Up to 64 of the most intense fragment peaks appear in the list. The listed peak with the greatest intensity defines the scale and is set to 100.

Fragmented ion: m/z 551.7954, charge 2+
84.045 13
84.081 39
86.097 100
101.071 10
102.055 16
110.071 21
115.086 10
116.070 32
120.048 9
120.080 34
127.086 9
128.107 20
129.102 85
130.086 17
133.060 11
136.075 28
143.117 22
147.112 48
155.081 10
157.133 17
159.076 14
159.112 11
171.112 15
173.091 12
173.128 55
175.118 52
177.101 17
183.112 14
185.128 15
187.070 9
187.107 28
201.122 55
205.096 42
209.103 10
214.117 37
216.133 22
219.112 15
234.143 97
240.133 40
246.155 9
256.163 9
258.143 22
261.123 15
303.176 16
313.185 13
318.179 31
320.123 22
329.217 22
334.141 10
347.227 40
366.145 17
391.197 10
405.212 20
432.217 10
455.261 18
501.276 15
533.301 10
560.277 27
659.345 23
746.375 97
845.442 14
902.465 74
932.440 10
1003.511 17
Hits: {"VTGVSVQEQR": 0.99}
Modifications: none
Elemental formula: C45H79N15O17
Matched intensity: 33%
Bond coverage: 9 of 9
Precursor neutral mass: 1101.576 Da
Peaks accounted for:
m/z 175.12: y1+ +R
m/z 303.18: y2+ +Q
m/z 432.22: y3+ +E
m/z 560.28: y4+ +Q
m/z 659.35: y5+ +V
m/z 746.38: y6+ +S
m/z 845.44: y7+ +V
m/z 902.47: y8+ +G
m/z 1003.51: y9+ +T
m/z 201.12: b2+ +VT
m/z 258.14: b3+ +G
m/z 183.11: b2-H2O+
m/z 240.13: b3-H2O+
m/z 173.13: a2+
m/z 84.05: immonium E-H2O
m/z 101.07: immonium Q
m/z 102.06: immonium E

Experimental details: Cleaved with trypsin. The fragmentation method was HCD, and the measurements were made on Q Exactive Plus.